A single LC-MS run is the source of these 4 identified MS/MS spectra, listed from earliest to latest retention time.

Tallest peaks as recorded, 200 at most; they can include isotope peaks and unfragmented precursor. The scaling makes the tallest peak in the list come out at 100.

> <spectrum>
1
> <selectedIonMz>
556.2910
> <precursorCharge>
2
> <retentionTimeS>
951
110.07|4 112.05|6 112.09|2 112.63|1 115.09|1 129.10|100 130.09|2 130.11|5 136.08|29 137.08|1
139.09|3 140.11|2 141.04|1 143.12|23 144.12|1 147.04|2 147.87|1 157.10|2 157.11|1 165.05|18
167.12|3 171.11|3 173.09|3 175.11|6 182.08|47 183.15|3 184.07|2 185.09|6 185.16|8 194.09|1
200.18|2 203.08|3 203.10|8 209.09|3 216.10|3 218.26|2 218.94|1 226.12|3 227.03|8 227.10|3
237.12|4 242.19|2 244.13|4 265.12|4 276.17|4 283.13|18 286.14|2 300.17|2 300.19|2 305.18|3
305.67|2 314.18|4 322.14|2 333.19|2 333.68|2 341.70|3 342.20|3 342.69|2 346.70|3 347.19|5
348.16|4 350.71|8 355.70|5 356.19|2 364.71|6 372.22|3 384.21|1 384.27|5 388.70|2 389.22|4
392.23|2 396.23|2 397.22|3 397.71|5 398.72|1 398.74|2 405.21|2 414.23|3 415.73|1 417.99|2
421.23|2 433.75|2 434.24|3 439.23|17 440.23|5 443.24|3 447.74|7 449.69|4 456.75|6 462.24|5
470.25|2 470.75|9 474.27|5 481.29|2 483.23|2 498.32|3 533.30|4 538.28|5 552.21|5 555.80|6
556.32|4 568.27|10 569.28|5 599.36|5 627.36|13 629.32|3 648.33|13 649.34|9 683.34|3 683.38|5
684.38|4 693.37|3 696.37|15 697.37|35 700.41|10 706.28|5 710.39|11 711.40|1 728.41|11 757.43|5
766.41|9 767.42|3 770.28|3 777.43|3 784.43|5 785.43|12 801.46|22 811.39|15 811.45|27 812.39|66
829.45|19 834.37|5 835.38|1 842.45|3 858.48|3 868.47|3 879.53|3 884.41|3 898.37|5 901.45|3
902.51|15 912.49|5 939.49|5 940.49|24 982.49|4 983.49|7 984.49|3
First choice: KVRNETTTY
ID confidence: 99%
Peak identities:
112.09	imm. R-NH3
136.08	imm. Y
137.08	imm. Y isotope
182.08	y1
200.18	a2
265.12	y2-H2O
283.13	y2
305.18	b5-H2O²⁺
305.67	b5-NH3²⁺
314.18	b5²⁺
355.70	b6-H2O²⁺
356.19	b6-NH3²⁺
364.71	b6²⁺
384.27	b3
456.75	b8-H2O²⁺
481.29	b4-NH3
498.32	b4
599.36	a5
627.36	b5
700.41	a6
710.39	b6-H2O
711.40	b6-H2O isotope
728.41	b6
801.46	a7
811.45	b7-H2O
829.45	b7
884.41	y7
912.49	b8-H2O
983.49	y8
984.49	y8 isotope
Probable second peptide in the scan: GLKDKETRY (2+, m/z 555.30): b2 171.11, b4 414.23, y3 439.23, y4 568.27, y5 696.37, y6 811.39, y7 939.49

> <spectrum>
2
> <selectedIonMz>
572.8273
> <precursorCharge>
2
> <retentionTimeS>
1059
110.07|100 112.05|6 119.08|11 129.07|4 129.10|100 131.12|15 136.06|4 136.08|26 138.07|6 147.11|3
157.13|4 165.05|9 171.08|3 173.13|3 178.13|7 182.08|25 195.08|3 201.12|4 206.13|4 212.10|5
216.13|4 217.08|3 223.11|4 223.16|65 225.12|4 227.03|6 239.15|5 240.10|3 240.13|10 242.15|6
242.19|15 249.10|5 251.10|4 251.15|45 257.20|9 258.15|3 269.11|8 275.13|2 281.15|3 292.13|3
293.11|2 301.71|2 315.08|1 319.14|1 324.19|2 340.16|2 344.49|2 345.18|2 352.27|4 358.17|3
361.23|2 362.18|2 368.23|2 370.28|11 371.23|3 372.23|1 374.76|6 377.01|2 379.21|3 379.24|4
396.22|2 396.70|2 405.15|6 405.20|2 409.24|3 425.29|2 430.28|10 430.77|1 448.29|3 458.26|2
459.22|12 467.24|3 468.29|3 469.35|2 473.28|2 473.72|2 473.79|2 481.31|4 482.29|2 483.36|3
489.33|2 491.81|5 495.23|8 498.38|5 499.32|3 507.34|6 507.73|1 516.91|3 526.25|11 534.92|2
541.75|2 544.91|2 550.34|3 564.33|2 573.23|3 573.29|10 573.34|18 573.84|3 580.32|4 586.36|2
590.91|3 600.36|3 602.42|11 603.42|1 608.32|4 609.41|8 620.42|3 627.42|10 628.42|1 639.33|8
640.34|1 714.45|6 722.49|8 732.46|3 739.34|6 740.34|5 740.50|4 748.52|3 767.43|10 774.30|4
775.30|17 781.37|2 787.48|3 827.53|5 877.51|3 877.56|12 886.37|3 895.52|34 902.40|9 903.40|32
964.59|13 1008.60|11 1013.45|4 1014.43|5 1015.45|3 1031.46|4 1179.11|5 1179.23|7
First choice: TQQHLKKVY
ID confidence: 98%
Peak identities:
110.07	imm. H
136.08	imm. Y
182.08	y1
212.10	b2-H2O
281.15	y2
340.16	b3-H2O
358.17	b3
409.24	y3
467.24	a4
473.28	b8-H2O²⁺
482.29	b8²⁺
495.23	b4
580.32	a5
608.32	b5
787.48	y6

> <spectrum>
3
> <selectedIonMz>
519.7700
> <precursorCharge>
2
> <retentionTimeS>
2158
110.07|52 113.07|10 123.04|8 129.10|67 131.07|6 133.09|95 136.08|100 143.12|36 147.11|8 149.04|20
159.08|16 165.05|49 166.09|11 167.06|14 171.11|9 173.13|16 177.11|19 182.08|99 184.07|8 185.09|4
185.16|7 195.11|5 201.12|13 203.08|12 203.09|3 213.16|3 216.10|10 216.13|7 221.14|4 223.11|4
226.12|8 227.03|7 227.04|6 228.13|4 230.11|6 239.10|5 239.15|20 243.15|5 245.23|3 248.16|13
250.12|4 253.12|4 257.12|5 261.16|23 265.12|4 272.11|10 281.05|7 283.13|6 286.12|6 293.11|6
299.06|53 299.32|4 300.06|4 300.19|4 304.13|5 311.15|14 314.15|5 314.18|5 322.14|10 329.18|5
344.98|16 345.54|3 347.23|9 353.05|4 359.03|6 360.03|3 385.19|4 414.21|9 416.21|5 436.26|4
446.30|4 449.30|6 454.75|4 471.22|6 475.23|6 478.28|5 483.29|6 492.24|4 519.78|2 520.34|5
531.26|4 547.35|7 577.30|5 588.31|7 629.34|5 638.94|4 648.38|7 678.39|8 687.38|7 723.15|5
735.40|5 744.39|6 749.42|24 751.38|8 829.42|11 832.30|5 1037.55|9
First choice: GTMAMTVVTK
ID confidence: 90%
Peak identities:
129.10	y1-H2O
147.11	y1
159.08	b2
248.16	y2
272.11	b3-H2O
347.23	y3
446.30	y4
547.35	y5
678.39	y6
749.42	y7

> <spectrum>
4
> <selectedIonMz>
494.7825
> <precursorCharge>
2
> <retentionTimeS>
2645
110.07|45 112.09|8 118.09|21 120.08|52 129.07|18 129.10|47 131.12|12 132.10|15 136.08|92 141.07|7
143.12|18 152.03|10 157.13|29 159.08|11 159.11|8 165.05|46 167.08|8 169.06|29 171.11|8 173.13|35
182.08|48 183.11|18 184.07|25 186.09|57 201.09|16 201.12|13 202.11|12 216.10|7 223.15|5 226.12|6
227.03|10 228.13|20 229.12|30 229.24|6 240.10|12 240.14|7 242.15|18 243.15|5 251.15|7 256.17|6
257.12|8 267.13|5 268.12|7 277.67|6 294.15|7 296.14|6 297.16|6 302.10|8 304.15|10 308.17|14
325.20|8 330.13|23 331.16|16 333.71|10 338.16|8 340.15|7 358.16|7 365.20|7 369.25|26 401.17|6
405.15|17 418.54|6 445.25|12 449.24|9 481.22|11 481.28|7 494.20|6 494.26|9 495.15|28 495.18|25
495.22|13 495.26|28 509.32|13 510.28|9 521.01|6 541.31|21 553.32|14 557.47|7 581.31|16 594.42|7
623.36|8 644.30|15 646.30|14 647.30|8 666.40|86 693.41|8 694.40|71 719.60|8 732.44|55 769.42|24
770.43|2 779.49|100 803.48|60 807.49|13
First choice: GQAPRALIY
ID confidence: 99%
Peak identities:
112.09	imm. R-NH3
136.08	imm. Y
169.06	b2-NH3
182.08	y1
186.09	b2
240.10	b3-NH3
257.12	b3
297.16	QAP internal
325.20	APR internal
510.28	b5
553.32	a6
581.31	b6
666.40	a7
694.40	b7
732.44	y6
779.49	a8
803.48	y7
807.49	b8

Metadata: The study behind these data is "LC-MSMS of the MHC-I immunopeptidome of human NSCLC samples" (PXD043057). Origin (species): Homo sapiens. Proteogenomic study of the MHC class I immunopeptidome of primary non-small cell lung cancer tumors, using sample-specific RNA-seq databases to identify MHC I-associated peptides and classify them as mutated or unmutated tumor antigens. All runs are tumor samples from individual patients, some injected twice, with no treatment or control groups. Sample details: material: lung tumor tissue; clinical group: non-small cell lung carcinoma; extract: MHC class I immunoprecipitation (W6/32), eluted peptides. The experiment did not involve protease digestion of the sample. Instrument used: orbitrap.